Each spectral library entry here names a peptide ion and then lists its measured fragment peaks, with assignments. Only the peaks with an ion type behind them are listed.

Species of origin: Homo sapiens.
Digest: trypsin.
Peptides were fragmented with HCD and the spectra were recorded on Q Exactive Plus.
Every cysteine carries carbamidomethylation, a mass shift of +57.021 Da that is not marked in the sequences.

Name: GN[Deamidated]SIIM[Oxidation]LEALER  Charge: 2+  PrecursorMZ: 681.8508
productMz:102.056 | h:17 | label:E immonium
productMz:175.119 | h:54 | label:y1+
productMz:242.078 | h:39 | label:b3-H2O+
productMz:260.088 | h:22 | label:b3+
productMz:345.176 | h:39 | label:a4+
productMz:355.161 | h:28 | label:b4-H2O+
productMz:373.173 | h:19 | label:b4+
productMz:488.285 | h:40 | label:y4+
productMz:617.326 | h:53 | label:y5+
productMz:730.410 | h:74 | label:y6+
productMz:813.447 | h:100 | label:y7-CH4SO+
productMz:877.444 | h:64 | label:y7+
productMz:926.531 | h:82 | label:y8-CH4SO+
productMz:990.540 | h:42 | label:y8+
Certainty: confident, 98%